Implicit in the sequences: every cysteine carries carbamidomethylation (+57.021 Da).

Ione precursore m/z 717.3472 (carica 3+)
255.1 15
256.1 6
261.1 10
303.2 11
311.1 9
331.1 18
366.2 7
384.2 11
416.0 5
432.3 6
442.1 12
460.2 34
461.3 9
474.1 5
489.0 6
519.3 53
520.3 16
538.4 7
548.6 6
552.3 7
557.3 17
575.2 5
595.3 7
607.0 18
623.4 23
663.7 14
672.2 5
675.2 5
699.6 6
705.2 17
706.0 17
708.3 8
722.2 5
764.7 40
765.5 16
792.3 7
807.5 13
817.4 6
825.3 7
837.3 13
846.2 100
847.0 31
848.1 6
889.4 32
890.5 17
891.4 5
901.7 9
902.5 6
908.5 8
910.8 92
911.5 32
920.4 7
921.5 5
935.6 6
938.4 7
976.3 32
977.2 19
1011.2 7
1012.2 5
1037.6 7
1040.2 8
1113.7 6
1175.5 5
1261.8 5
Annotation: y5 = 519.3 | y8 +ASD = 792.3 | y9 +P = 889.4 | y10 2+ +S = 489.0 | y11 +H = 1113.7 | y11 2+ = 557.3 | y12 2+ +V = 607.0 | y13 2+ +I = 663.7 | y15 2+ +TT = 764.7 | y16 2+ +Y = 846.2 | y17 2+ +E = 910.8 | y20 2+ +GAM = 1040.2 | b4 = 331.1 | b5 +E = 460.2 | b6 +Y = 623.4 | b8 +TT = 825.3 | b9 +I = 938.4 | b10 +V = 1037.6 | y17-H2O 2+ = 901.7 | a4 = 303.2 | b16-H2O 2+ or b8-H2O = 807.5 | y18 2+ or y10 = 976.3 | b5 M+1 = 461.3 | y5 M+1 = 520.3 | y9 M+1 = 890.5
Peptide matches:
#1 AGAMEYTTIVHSPASDPAGFK (prob. 99%)
Modified residues: none | Molecular formula: C95H144N24O31S | Share of listed intensity explained: 62% | Bond coverage: 11 of 20 | From protein: ATP synthase subunit alpha (atpA, U1GMK3) | Organism: Cutibacterium granulosum | Measured neutral mass: 2149.020 Da | Residues the ladder does not order: G2-M4, A14-D16, P17-K21

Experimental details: The origin of the sample is Cutibacterium granulosum DSM 20700. Protein digestion was performed with trypsin. Spectra were acquired by CID fragmentation; the instrument was Orbitrap Fusion Lumos. Fragment m/z values are accurate only to about 0.5.